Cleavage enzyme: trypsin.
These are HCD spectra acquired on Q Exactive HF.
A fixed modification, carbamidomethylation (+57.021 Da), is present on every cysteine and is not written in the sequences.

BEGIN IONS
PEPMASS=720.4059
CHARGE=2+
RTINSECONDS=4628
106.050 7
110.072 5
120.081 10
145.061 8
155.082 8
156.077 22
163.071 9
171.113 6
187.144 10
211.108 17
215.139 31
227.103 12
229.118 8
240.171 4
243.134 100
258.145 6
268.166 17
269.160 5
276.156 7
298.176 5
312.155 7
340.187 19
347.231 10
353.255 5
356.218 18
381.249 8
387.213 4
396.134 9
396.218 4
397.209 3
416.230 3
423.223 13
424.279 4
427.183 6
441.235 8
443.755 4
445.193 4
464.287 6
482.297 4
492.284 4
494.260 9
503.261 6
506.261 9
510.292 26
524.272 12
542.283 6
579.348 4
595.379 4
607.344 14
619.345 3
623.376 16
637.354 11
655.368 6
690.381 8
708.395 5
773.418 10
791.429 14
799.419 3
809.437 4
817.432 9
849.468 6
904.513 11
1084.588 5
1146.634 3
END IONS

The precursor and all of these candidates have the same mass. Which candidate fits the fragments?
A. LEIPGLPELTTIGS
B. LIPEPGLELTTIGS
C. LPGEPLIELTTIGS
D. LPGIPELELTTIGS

A

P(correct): 99%
Matched peaks:
106.050	y1
145.061	y2-H2O
155.082	internal-PG
163.071	y2
171.113	internal-GL
215.139	a2
227.103	internal-PE
243.134	b2
258.145	y3-H2O
268.166	internal-IPG
276.156	y3
340.187	internal-EIP
356.218	b3
381.249	internal-IPGL
397.209	internal-EIPG
441.235	internal-PELT
482.297	a5
492.284	b5-H2O
494.260	internal-PGLPE
510.292	b5
542.283	internal-PELTT
595.379	a6
607.344	internal-PGLPEL
623.376	b6
655.368	internal-PELTTI
799.419	y8-H2O
817.432	y8
849.468	b8
1084.588	y11
1146.634	b11-H2O